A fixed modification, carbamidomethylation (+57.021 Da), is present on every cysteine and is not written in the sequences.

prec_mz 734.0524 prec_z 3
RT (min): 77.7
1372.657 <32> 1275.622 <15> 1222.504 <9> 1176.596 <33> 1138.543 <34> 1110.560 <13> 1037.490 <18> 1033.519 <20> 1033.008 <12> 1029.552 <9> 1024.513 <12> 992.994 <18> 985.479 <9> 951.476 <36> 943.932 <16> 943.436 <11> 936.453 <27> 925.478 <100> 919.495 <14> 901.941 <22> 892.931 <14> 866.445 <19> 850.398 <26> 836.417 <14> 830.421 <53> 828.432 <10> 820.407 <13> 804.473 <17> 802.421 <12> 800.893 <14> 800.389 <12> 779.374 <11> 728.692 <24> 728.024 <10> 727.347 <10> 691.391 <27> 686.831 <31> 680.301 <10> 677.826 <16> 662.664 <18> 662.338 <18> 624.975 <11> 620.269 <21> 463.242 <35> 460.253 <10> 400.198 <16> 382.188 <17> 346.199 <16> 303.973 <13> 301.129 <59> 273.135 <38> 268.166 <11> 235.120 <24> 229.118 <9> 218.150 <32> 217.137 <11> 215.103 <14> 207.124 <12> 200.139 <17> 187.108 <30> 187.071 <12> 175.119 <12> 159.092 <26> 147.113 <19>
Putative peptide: HIIQQAIDAGEVPSYNAFVK
Confidence: fairly confident, 90%
Alternative assignments: nothing close
Chemical formula: C100H154N26O30; Share of listed intensity explained: 23%; Source protein: DnaJ homolog subfamily C member 9 (DNAJC9, A0A3Q1NAY5); Protein positions: 161-180; Order not shown by the fragments: H1-A6, A9-E11, S14-V19
Fragment annotation: 147.113 (y1) | 346.199 (b6++) | 460.253 (b8++) | 463.242 (y8++) | 680.301 (int. PSYNAF) | 691.391 (b6) | 804.473 (b7) | 828.432 (y7) | 919.495 (b8) | 925.478 (y8) | 1029.552 (b10-H2O) | 1176.596 (b11)
Likely also present: HYVYGPIPHTFEEEWVAK [z=3] - 218.150 (y2) | 301.129 (b2) | 400.198 (b3) | 830.421 (b7) | 1037.490 (y8) | 1138.543 (y9) | 1372.657 (y11)

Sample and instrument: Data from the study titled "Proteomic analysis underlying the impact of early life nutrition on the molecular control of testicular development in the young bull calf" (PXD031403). Species of origin: Bos taurus. The protease here was trypsin. Measured on Q Exactive (HCD).